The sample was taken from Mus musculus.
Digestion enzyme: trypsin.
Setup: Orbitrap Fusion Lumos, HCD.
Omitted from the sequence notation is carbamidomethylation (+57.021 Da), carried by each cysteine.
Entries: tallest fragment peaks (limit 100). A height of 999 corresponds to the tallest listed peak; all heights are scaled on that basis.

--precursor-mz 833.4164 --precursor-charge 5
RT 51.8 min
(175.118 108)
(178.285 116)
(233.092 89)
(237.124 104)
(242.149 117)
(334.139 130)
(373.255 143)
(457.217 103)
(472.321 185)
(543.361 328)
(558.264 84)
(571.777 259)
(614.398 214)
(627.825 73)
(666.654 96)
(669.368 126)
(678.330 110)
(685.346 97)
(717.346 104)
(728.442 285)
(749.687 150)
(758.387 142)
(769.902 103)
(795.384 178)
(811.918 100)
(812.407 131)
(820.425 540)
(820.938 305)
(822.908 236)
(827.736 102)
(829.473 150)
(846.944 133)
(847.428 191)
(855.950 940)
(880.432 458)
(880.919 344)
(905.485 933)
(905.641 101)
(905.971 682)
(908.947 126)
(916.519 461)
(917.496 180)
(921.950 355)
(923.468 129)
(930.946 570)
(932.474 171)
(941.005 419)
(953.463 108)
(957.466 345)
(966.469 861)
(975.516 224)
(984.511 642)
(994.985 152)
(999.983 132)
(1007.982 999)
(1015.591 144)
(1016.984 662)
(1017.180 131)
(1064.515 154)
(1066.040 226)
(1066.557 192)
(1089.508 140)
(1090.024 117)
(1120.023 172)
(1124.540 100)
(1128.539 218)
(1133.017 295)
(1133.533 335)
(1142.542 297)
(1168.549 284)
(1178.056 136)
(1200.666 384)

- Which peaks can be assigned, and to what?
  175.118: y1 +R, 373.255: y3 +VV, 472.321: y4 +V, 543.361: y5 +A, 614.398: y6 +A, 728.442: y7 +N, 829.473: y8 +T, 916.519: y9 +S, 1015.591: y10 +V, 1200.666: y12 +GQ, 669.368: y13^2+ +H, 769.902: y15^2+ +NS, 820.425: y16^2+ +T, 855.950: y17^2+ +A, 905.485: y18^2+ +V, 941.005: y19^2+ +A, 984.511: y20^2+ +S, 1066.040: y21^2+ +Y, 932.474: y27^3+, 457.217: b4, 558.264: b5 +T, 627.825: b11^2+, 758.387: b13^2+ +NF, 822.908: b14^2+ +E, 880.432: b15^2+ +D, 930.946: b16^2+ +T, 966.469: b17^2+ +A, 1016.984: b18^2+ +T, 678.330: b18^3+, 811.918: y16-17^2+, 846.944: y17-18^2+, 847.428: y17-17^2+, 975.516: y20-18^2+, 921.950: b16-18^2+, 957.466: b17-18^2+, 1007.982: b18-18^2+, 1089.508: b19-18^2+, 1090.024: b19-17^2+, 1133.017: b20-18^2+, 1133.533: b20-17^2+, 1168.549: b21-18^2+, 242.149: int(AVA)

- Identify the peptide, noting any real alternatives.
  YGVHTLEINRANFEDTATYSAVATNSHGQVSTNAAVVVR
Chance of being right: 99%